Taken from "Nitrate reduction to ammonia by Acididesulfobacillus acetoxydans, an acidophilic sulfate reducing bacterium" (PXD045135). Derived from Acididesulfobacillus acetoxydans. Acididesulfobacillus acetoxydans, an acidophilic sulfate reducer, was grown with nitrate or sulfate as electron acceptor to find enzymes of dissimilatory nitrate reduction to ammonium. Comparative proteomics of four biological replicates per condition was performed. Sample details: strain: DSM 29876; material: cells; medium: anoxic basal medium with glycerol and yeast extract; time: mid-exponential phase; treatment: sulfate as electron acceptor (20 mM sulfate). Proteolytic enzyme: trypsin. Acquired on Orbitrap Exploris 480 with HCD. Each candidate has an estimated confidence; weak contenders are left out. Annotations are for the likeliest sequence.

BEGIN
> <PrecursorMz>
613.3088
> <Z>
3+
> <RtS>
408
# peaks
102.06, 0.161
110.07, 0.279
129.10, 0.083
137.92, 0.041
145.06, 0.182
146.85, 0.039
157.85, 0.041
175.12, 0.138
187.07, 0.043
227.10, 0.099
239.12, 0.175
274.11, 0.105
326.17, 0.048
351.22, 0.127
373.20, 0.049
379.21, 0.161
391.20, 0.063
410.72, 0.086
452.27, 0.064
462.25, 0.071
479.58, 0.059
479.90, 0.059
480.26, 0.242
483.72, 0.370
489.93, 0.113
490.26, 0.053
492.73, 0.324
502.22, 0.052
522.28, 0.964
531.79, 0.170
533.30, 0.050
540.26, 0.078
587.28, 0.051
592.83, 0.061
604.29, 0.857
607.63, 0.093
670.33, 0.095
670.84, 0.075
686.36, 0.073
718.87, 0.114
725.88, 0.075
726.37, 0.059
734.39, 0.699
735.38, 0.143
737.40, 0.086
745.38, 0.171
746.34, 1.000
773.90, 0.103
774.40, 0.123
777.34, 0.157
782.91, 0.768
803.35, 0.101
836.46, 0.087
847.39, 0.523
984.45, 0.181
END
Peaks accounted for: 102.06 Imm-E, 129.10 y1-H2O, 145.06 b2, 274.11 b3, 373.20 y6++, 462.25 y8-H2O++, 522.28 y14+++, 533.30 y4, 587.28 b12-NH3++, 592.83 y10++, 607.63 prec-NH3+++, 725.88 y13-NH3++, 734.39 y13++, 745.38 y6, 773.90 y14-H2O++, 774.40 y14-NH3++, 782.91 y14++
Candidate sequences: {"SGEPPADRSPVPDRETK": "probable, 90%"}
Molecular formula: C76H124N24O29; Calculated mass: 1836.8966 Da; Explained intensity: 37%; Backbone bonds with an ion: 6 of 16; Species: Acididesulfobacillus acetoxydans; Measured neutral mass: 1836.905 Da